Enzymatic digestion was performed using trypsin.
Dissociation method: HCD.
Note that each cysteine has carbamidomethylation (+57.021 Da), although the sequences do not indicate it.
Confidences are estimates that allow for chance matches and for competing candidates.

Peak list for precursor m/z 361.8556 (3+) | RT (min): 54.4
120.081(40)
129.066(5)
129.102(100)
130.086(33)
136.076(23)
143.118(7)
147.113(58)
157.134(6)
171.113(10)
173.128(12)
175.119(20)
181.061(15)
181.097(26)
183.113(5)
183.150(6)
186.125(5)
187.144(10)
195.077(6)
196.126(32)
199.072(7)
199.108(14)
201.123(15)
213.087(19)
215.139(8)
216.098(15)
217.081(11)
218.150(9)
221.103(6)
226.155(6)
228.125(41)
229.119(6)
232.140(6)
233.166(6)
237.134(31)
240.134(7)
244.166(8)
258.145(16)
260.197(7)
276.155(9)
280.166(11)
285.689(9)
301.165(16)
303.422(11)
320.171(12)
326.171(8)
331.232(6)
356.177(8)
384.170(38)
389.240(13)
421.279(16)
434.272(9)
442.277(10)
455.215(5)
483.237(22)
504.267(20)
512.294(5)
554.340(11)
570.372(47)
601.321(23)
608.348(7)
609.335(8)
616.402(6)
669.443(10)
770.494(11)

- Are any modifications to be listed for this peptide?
  Yes. To report: oxidation on M3.

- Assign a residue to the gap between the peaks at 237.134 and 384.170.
  A gap of 147.036 fits methionine (M) with oxidation, residue mass 147.035.

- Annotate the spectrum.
  y1-H2O: 129.10
y1-NH3: 130.09
y1: 147.11
b2: 237.13
y2-H2O: 258.15
y2: 276.16
y5++: 301.17
b3-CH4SO: 320.17
int(PDL): 326.17
prec-NH3+++: 356.18
b3: 384.17
y3: 389.24
int(PDLE): 455.22
b4: 483.24
y4: 504.27
y5: 601.32

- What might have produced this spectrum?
  VHM[Oxidation]VPDLEK
Estimated probability: 0.99